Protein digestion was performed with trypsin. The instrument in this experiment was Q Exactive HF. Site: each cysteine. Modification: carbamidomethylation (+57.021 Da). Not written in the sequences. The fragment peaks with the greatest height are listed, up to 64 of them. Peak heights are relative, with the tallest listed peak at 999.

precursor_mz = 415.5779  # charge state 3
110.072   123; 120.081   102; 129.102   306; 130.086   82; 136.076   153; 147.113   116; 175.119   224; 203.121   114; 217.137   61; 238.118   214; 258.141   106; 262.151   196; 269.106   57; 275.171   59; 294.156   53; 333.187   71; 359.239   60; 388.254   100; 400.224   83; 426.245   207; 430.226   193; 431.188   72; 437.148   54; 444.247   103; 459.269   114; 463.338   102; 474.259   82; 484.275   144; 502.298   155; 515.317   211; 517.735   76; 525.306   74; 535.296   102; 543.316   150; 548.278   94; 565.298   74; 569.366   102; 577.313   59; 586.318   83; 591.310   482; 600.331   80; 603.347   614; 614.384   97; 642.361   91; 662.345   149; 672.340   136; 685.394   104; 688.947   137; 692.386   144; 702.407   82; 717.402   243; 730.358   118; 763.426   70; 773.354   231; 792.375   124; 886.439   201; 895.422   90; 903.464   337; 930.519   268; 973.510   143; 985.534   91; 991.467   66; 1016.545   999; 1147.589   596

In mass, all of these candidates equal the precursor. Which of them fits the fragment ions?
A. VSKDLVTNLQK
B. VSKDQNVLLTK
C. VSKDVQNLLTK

The answer is A. Count of matched b and y ions: 9 for A, 4 for B and 3 for C.

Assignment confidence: very strong
What each peak is:
y1 147.113
y2 275.171
y3 388.254
y4 502.298
y5 603.347
y6 702.407
y8 930.519
b4 430.226
b5 543.316
y1-H2O 129.102
y1-NH3 130.086
y2-NH3 258.141
y5-NH3 586.318
y6-NH3 685.394
b5-H2O 525.306
a5 515.317
internal SKDL 444.247